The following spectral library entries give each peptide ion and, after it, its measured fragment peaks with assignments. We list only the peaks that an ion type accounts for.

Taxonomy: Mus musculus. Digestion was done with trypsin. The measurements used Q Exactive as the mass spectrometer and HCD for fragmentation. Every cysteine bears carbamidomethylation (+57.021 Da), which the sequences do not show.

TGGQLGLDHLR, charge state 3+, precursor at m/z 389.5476
84.045 ... 333 <immonium Q-NH3>
86.097 ... 999 <immonium L/I>
101.071 ... 368 <immonium Q>
110.071 ... 365 <immonium H>
131.081 ... 274 <a2>
159.077 ... 317 <b2>
175.119 ... 346 <y1>
213.135 ... 108 <y3^2>
243.109 ... 293 <int(GGQ)>
270.648 ... 102 <y4^2>
288.203 ... 174 <y2>
355.700 ... 250 <y6^2>
412.244 ... 163 <y7^2>
425.260 ... 462 <y3>
467.761 ... 156 <y8-NH3^2>
540.288 ... 534 <y4>
653.375 ... 196 <y5>
710.392 ... 767 <y6>
823.478 ... 275 <y7>
How sure: very high, 99%

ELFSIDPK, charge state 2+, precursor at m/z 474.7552
70.066 ... 378 <immonium P>
84.045 ... 99 <immonium E-H2O>
84.081 ... 178 <immonium K-NH3>
86.097 ... 999 <immonium L/I>
102.055 ... 91 <a1>
120.081 ... 757 <immonium F>
129.102 ... 222 <y1-H2O>
147.113 ... 132 <y1>
207.113 ... 81 <int(FS-CO)>
215.138 ... 332 <a2>
225.125 ... 25 <b2-H2O>
226.155 ... 139 <y2-H2O>
235.107 ... 44 <int(FS)>
243.134 ... 72 <b2>
244.165 ... 929 <y2>
359.190 ... 33 <y3>
463.220 ... 51 <int(FSID)>
559.308 ... 173 <y5>
706.374 ... 108 <y6>
How sure: high, 95%